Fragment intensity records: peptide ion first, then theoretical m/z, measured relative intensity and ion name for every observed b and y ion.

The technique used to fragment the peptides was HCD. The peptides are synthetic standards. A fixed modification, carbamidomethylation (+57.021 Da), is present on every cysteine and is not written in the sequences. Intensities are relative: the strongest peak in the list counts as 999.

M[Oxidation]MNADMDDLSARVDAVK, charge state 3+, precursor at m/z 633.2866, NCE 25
<peak mz="147.113" i="54"/> (y1)
<peak mz="279.083" i="156"/> (b2)
<peak mz="317.218" i="43"/> (y3)
<peak mz="393.126" i="45"/> (b3)
<peak mz="464.163" i="50"/> (b4)
<peak mz="479.788" i="52"/> (y9++)
<peak mz="537.301" i="42"/> (y10++)
<peak mz="579.190" i="20"/> (b5)
<peak mz="594.815" i="48"/> (y11++)
<peak mz="660.335" i="137"/> (y12++)
<peak mz="717.848" i="250"/> (y13++)
<peak mz="753.367" i="196"/> (y14++)
<peak mz="791.321" i="20"/> (b14++)
<peak mz="810.388" i="999"/> (y15++)
<peak mz="875.909" i="14"/> (y16++)

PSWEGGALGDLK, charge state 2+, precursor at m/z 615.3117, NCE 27
<peak mz="147.113" i="217"/> (y1)
<peak mz="185.092" i="570"/> (b2)
<peak mz="260.197" i="530"/> (y2)
<peak mz="371.171" i="182"/> (b3)
<peak mz="375.224" i="45"/> (y3)
<peak mz="432.245" i="158"/> (y4)
<peak mz="500.214" i="369"/> (b4)
<peak mz="523.269" i="189"/> (y10++)
<peak mz="545.329" i="124"/> (y5)
<peak mz="566.785" i="34"/> (y11++)
<peak mz="673.388" i="179"/> (y7)
<peak mz="685.294" i="97"/> (b7)
<peak mz="730.409" i="999"/> (y8)
<peak mz="798.378" i="75"/> (b8)
<peak mz="859.452" i="553"/> (y9)
<peak mz="970.427" i="271"/> (b10)
<peak mz="1045.531" i="666"/> (y10)
<peak mz="1083.510" i="42"/> (b11)
<peak mz="1132.563" i="551"/> (y11)

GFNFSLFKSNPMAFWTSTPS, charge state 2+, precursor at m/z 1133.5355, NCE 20
<peak mz="203.103" i="999"/> (y2)
<peak mz="304.150" i="233"/> (y3)
<peak mz="319.140" i="72"/> (b3)
<peak mz="492.230" i="234"/> (y5)
<peak mz="666.325" i="88"/> (b6)
<peak mz="678.309" i="360"/> (y6)
<peak mz="794.884" i="112"/> (b14++)
<peak mz="813.393" i="84"/> (b7)
<peak mz="825.378" i="122"/> (y7)
<peak mz="887.924" i="242"/> (b15++)
<peak mz="938.448" i="415"/> (b16++)
<peak mz="941.488" i="65"/> (b8)
<peak mz="1028.520" i="99"/> (b9)
<peak mz="1032.488" i="321"/> (b18++)
<peak mz="1142.563" i="236"/> (b10)
<peak mz="1441.693" i="303"/> (b13)
<peak mz="1588.762" i="299"/> (b14)
<peak mz="1600.746" i="98"/> (y14)
<peak mz="1774.841" i="113"/> (b15)

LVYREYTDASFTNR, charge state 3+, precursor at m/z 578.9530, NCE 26
<peak mz="175.119" i="264"/> (y1)
<peak mz="213.160" i="253"/> (b2)
<peak mz="269.143" i="50"/> (y4++)
<peak mz="289.162" i="51"/> (y2)
<peak mz="312.659" i="37"/> (y5++)
<peak mz="390.210" i="336"/> (y3)
<peak mz="412.719" i="22"/> (b6++)
<peak mz="463.243" i="25"/> (b7++)
<peak mz="520.756" i="159"/> (b8++)
<peak mz="537.278" i="412"/> (y4)
<peak mz="556.275" i="49"/> (b9++)
<peak mz="599.791" i="35"/> (b10++)
<peak mz="624.310" i="591"/> (y5)
<peak mz="661.367" i="43"/> (b5)
<peak mz="680.318" i="37"/> (y11++)
<peak mz="695.347" i="248"/> (y6)
<peak mz="761.850" i="999"/> (y12++)
<peak mz="810.374" i="193"/> (y7)
<peak mz="811.384" i="254"/> (y13++)
<peak mz="824.430" i="105"/> (b6)
<peak mz="911.422" i="54"/> (y8)
<peak mz="925.478" i="59"/> (b7)
<peak mz="1040.505" i="174"/> (b8)
<peak mz="1111.542" i="66"/> (b9)
<peak mz="1198.574" i="38"/> (b10)